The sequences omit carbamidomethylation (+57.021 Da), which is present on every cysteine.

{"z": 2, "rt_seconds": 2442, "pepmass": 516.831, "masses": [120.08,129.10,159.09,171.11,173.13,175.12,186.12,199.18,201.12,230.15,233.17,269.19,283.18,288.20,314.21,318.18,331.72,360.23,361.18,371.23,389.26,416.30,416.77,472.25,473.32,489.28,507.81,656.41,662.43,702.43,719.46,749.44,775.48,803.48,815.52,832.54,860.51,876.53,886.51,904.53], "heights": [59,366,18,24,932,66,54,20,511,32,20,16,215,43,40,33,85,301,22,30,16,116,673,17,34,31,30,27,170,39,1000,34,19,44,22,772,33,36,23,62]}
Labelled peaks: 120.08: imm F; 171.11: internal IG; 173.13: a2; 175.12: y1; 201.12: b2; 288.20: y2; 314.21: b3; 318.18: internal IGF; 331.72: y5²⁺; 360.23: y6²⁺; 371.23: b4; 416.30: y3; 416.77: y7²⁺; 473.32: y8²⁺; 662.43: y5; 702.43: y6-NH3; 719.46: y6; 815.52: y7-NH3; 832.54: y7
Top candidate: SIIGFVKLR (prob. 99%)
Mods: none; Share of listed intensity explained: 81%; Cleavages seen: 7 of 8; Precursor neutral mass: 1031.647 Da; Stretches of unproven order: F5-V6

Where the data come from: Peptide fragmentation: HCD. Sample: chemically synthesised peptides.